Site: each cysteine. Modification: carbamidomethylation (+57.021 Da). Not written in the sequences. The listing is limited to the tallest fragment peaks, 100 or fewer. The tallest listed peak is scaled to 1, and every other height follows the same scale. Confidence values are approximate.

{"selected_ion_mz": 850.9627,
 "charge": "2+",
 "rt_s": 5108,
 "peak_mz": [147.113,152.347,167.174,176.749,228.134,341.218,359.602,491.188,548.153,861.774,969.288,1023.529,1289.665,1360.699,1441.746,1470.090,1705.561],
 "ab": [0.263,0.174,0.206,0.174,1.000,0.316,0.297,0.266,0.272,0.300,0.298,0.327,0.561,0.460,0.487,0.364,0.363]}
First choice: LNLAVTNDRVESELK
Match probability: 90%
Mods: none
Monoisotopic mass: 1699.9105 Da
Error: +0.2 ppm
Explained intensity: 50%
Bond coverage: 5 of 14
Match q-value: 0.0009
Source protein: Survival protein SurA (surA, Q6MRQ7)
Observed mass: 1699.911 Da
Residues the ladder does not order: L1-N2, V5-E13
Fragment assignments: 147.11 y1, 228.13 b2, 341.22 b3, 1289.67 y11, 1360.70 y12, 1441.75 b13

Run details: The digesting enzyme was trypsin. Fragmentation was carried out by HCD.